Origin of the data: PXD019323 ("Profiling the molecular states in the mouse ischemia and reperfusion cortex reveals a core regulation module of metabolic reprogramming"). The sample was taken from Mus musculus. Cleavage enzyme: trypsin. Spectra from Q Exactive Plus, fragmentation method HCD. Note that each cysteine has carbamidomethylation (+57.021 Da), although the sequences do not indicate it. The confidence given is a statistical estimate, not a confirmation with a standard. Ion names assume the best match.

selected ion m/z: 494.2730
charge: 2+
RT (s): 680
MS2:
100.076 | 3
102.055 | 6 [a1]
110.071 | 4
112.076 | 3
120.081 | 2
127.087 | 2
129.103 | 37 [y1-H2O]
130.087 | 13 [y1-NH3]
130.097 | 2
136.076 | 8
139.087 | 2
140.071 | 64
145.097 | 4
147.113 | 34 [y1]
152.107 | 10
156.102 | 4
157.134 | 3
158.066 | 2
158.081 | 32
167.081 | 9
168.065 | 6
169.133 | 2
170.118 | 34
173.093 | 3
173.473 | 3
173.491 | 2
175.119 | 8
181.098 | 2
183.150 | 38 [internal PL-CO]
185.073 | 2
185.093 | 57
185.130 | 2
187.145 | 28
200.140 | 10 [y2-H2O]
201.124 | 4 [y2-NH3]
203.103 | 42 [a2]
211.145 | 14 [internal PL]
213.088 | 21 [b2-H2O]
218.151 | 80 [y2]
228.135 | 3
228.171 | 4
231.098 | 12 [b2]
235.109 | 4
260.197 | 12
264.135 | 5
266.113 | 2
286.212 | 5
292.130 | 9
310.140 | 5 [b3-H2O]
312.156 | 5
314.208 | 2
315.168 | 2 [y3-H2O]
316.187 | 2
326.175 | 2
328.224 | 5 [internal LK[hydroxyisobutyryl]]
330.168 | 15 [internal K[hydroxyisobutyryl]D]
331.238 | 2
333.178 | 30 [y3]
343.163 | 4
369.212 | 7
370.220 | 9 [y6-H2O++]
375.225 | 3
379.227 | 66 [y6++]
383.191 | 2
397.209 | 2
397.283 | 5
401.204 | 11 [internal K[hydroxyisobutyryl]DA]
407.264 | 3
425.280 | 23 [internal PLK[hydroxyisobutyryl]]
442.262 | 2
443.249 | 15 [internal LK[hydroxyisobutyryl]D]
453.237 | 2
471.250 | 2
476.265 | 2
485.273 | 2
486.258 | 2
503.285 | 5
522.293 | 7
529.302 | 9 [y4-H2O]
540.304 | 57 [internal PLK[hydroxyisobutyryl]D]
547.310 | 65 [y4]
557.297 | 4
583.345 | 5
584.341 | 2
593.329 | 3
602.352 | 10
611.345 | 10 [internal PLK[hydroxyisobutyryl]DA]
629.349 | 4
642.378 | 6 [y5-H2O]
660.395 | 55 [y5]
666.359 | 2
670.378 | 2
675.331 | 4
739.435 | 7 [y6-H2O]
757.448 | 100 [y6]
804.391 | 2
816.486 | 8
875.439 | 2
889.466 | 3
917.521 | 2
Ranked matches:
#1 ETPLK[hydroxyisobutyryl]DAK [probable]
Modifications: hydroxyisobutyrylation on K5
Calculated mass: 986.5284 Da
Bonds covered: 6 of 7
Taxon: Mus musculus
Neutral mass: 986.531 Da